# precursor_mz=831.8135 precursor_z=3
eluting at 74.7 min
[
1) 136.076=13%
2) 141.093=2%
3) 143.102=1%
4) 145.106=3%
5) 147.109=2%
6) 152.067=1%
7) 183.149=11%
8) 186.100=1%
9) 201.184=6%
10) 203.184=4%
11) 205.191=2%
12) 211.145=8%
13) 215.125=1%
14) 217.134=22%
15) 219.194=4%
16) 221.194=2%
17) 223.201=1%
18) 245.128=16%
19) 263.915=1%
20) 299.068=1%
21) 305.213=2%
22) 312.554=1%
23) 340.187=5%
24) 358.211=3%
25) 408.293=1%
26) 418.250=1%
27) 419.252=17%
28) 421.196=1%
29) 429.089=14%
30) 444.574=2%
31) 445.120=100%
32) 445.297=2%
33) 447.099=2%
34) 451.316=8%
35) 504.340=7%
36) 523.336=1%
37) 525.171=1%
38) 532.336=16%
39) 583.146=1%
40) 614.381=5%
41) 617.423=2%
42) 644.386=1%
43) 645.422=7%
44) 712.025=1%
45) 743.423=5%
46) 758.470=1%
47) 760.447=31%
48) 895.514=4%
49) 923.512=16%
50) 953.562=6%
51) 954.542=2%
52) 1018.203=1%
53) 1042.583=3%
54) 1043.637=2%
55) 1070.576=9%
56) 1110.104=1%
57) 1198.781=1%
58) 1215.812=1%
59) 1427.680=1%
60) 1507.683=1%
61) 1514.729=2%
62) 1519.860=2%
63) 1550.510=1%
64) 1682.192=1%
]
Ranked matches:
* [+304.2054]-NLIDYFIPFLPLEYK[+304.2054] (prob. 99%)
Mods: an iTRAQ 8-plex tag on the N-terminus and an iTRAQ 8-plex tag on K15
Theoretical neutral mass: 2492.4180 Da
Precursor error: +0.3 ppm
Intensity explained: 40%
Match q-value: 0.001
Observed mass: 2492.419 Da
Ions assigned:
[
1) 136.076=13% Y immonium
2) 141.093=2% unassigned
3) 143.102=1% unassigned
4) 145.106=3% unassigned
5) 147.109=2% unassigned
6) 152.067=1% unassigned
7) 183.149=11% unassigned
8) 186.100=1% unassigned
9) 201.184=6% unassigned
10) 203.184=4% unassigned
11) 205.191=2% unassigned
12) 211.145=8% unassigned
13) 215.125=1% unassigned
14) 217.134=22% unassigned
15) 219.194=4% unassigned
16) 221.194=2% unassigned
17) 223.201=1% unassigned
18) 245.128=16% unassigned
19) 263.915=1% unassigned
20) 299.068=1% unassigned
21) 305.213=2% tag ion
22) 312.554=1% unassigned
23) 340.187=5% int PLE
24) 358.211=3% int FIP
25) 408.293=1% unassigned
26) 418.250=1% unassigned
27) 419.252=17% b1
28) 421.196=1% unassigned
29) 429.089=14% unassigned
30) 444.574=2% unassigned
31) 445.120=100% unassigned
32) 445.297=2% unassigned
33) 447.099=2% unassigned
34) 451.316=8% y1
35) 504.340=7% a2
36) 523.336=1% unassigned
37) 525.171=1% unassigned
38) 532.336=16% b2
39) 583.146=1% unassigned
40) 614.381=5% y2
41) 617.423=2% a3
42) 644.386=1% unassigned
43) 645.422=7% b3
44) 712.025=1% unassigned
45) 743.423=5% y3
46) 758.470=1% unassigned
47) 760.447=31% b4
48) 895.514=4% a5
49) 923.512=16% b5
50) 953.562=6% y5
51) 954.542=2% unassigned
52) 1018.203=1% unassigned
53) 1042.583=3% a6
54) 1043.637=2% unassigned
55) 1070.576=9% b6
56) 1110.104=1% unassigned
57) 1198.781=1% unassigned
58) 1215.812=1% unassigned
59) 1427.680=1% unassigned
60) 1507.683=1% unassigned
61) 1514.729=2% unassigned
62) 1519.860=2% unassigned
63) 1550.510=1% unassigned
64) 1682.192=1% unassigned
]

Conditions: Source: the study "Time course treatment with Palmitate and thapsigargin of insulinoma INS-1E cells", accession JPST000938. The sample was taken from Rattus rattus. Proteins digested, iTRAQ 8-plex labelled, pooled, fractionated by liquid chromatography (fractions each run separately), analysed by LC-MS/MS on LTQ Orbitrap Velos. Conditions of this sample: material: INS-1E insulinoma cells; strain: INS-1E. Proteolysis was carried out with trypsin. Spectra from LTQ Orbitrap Velos, fragmentation method HCD.